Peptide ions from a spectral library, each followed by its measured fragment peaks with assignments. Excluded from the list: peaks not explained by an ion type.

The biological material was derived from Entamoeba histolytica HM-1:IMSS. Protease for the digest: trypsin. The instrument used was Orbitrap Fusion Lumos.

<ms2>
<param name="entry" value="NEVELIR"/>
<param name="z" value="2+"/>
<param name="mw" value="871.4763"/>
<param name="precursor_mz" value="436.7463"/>
<mz>102.0548 158.0924 175.1188 201.1234 211.1078 215.1386 216.0978 226.0822 227.0667 229.1180 243.1336 244.0928 271.1766 288.2029 342.2015 343.1607 401.2870 512.3181 530.3291 629.3972 740.4285 758.4392</mz>
<height>33 6 45 8 4 4 47 17 4 6 4 35 9 23 5 7 34 20 100 99 5 12</height>
<ion>"immonium E" "y1-NH3" "y1" "internal-EV-CO" "internal-EV-H2O" "internal-EL-CO" "a2" "b2-H2O" "b2-NH3" "internal-EV" "internal-EL" "b2" "y2-NH3" "y2" "internal-VEL" "b3" "y3" "y4-H2O" "y4" "y5" "y6-H2O" "y6"</ion>
</ms2>
Probability correct: 99%

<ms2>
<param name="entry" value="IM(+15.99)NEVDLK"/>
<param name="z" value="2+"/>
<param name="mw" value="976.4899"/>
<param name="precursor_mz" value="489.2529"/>
<mz>102.0547 129.1021 130.0862 147.1128 197.1282 260.1969 261.1268 375.1704 375.2220 391.1281 457.2537 458.1881 474.2934 603.3356 654.3062 717.3772 800.4141 864.4120</mz>
<height>17 99 45 81 19 100 32 10 21 12 12 22 15 16 19 85 43 55</height>
<ion>"immonium E" "y1-H2O" "y1-NH3" "y1" "b2-CH4SO" "y2" "b2" "b3" "y3" "internal-M(+15.99)NE" "parent-CH4SO^2+" "internal-NEVD" "y4" "y5" "b6-CH4SO" "y6" "y7-CH4SO" "y7"</ion>
</ms2>
Probability correct: 95%

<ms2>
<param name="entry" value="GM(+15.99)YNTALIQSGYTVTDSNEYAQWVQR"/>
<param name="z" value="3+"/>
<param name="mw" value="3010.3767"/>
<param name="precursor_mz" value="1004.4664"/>
<mz>216.0980 217.0819 242.1501 278.1130 286.1519 287.1348 303.1777 304.1316 368.1285 379.1623 402.2460 482.1718 519.2208 583.2180 588.3256 636.2435 637.2311 654.2560 699.3577 703.3392 716.3840 749.3256 750.3160 767.3400 787.4208 816.4279 862.4119 863.4025 880.4235 950.4841 1008.4865 1061.5116 1079.5283 1193.5714 1263.5834 1280.6013 1378.6075 1395.6273 1478.6648 1479.6545 1496.6761 1578.7329 1595.7444 1679.7628 1696.7942 2003.9171</mz>
<height>22 9 12 7 11 10 67 10 7 8 53 10 13 13 85 14 14 11 7 10 67 19 27 21 95 9 12 16 18 97 8 11 41 33 8 53 13 57 10 23 100 7 26 7 19 7</height>
<ion>"internal-NT" "internal-TD" "internal-IQ" "internal-YN" "y2-NH3" "internal-NTA" "y2" "b3-CH4SO" "b3" "internal-YNT" "y3" "b4" "b5-CH4SO" "b5" "y4" "b6-H2O" "b6-NH3" "b6" "y5-NH3" "b7-CH4SO" "y5" "b7-H2O" "b7-NH3" "b7" "y6" "b8-CH4SO" "b8-H2O" "b8-NH3" "b8" "y7" "b9" "y8-H2O" "y8" "y9" "y10-NH3" "y10" "y11-NH3" "y11" "y12-H2O" "y12-NH3" "y12" "y13-NH3" "y13" "y14-NH3" "y14" "y17"</ion>
</ms2>
Probability correct: 99%

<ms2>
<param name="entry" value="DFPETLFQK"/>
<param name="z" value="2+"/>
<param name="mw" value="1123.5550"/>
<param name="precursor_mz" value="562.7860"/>
<mz>120.0808 129.1022 130.0863 147.1129 187.1441 199.1079 215.1392 227.1029 235.1080 257.1616 258.1453 263.1031 275.1719 276.1351 328.1500 422.2397 422.7340 423.2216 431.7375 441.2349 535.3241 588.3030 636.3721 747.4055 765.4131 862.4664</mz>
<height>62 32 17 32 11 18 10 17 100 5 8 6 7 7 11 14 9 8 55 8 8 9 29 7 28 44</height>
<ion>"immonium F" "y1-H2O" "y1-NH3" "y1" "internal-TL-CO" "internal-PE-CO" "internal-TL" "internal-PE" "a2" "y2-H2O" "y2-NH3" "b2" "y2" "internal-FQ" "internal-PET" "y3" "y7-H2O^2+" "y7-NH3^2+" "y7^2+" "internal-PETL" "y4" "internal-PETLF" "y5" "y6-H2O" "y6" "y7"</ion>
</ms2>
Probability correct: 99%

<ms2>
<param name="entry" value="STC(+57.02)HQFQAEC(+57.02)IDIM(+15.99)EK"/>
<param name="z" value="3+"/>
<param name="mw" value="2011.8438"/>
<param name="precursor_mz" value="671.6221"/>
<mz>161.0923 189.0874 276.1549 359.1928 376.1538 381.1554 389.1486 423.1916 445.1866 472.2781 480.7039 486.1791 536.2750 587.3047 614.2344 651.3015 700.3895 761.3047 764.3865 860.4210 889.3618 924.4158 960.3949 989.4626 1035.4486 1053.4562 1060.4991 1089.4431 1124.5013</mz>
<height>19 20 13 23 15 13 16 48 21 24 16 16 40 46 56 100 37 57 46 42 48 60 33 22 17 22 24 24 20</height>
<ion>"a2" "b2" "y2" "y3-CH4SO" "internal-DIM(+15.99)" "b6^2+" "internal-C(+57.02)ID" "y3" "b7^2+" "y4-CH4SO" "b8^2+" "b4" "y4" "y5-CH4SO" "b5" "y5" "y6-CH4SO" "b6" "y6" "y7-CH4SO" "b7" "y7" "b8" "y8-CH4SO" "y8-H2O" "y8" "y9-CH4SO" "b9" "y9"</ion>
</ms2>
Probability correct: 99%